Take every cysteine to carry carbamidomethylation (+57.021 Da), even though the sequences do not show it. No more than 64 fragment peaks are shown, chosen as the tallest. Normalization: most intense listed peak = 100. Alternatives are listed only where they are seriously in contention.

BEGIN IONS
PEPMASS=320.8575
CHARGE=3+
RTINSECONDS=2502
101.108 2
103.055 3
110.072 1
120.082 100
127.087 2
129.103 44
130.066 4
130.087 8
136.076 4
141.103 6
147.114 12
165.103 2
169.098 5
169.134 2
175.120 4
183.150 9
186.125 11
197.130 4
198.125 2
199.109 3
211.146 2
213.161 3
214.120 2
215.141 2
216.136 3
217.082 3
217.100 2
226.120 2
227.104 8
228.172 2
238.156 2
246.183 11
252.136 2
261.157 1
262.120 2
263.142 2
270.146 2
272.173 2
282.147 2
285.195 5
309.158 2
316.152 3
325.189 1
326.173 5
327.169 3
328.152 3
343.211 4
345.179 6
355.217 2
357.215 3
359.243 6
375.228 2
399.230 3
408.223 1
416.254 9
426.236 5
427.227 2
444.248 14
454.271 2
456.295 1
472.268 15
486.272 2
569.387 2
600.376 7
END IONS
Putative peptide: FNVKPEVK - firm, 99%
Modified residues: none; Chemical formula: C45H73N11O12; Precursor error: +6.9 ppm; Intensity explained: 57%; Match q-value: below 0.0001; Protein: Choline/carnitine acyltransferase domain-containing protein (A0A8R2ASD8); Residues: 468-475; Protein's organism: Bombyx mori; Precursor neutral mass: 959.551 Da
Peak labels:
m/z 101.11: imm(K)
m/z 120.08: imm(F)
m/z 129.10: y1-H2O
m/z 130.09: y1-NH3
m/z 147.11: y1
m/z 186.13: internal-NV-CO
m/z 199.11: internal-PE-CO
m/z 214.12: internal-NV
m/z 227.10: internal-PE
m/z 228.17: y2-H2O
m/z 246.18: y2
m/z 262.12: b2
m/z 326.17: internal-PEV
m/z 357.22: y3-H2O
m/z 375.23: y3
m/z 454.27: y4-H2O
m/z 600.38: y5

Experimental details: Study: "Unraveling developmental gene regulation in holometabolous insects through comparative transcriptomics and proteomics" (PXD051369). Species sampled: Bombyx mori. Experimental condition: material: whole animal; time: egg, freshly laid (white); stage: egg. Cleavage enzyme: trypsin. Instrument used: Orbitrap Exploris 480. Fragmentation used: HCD.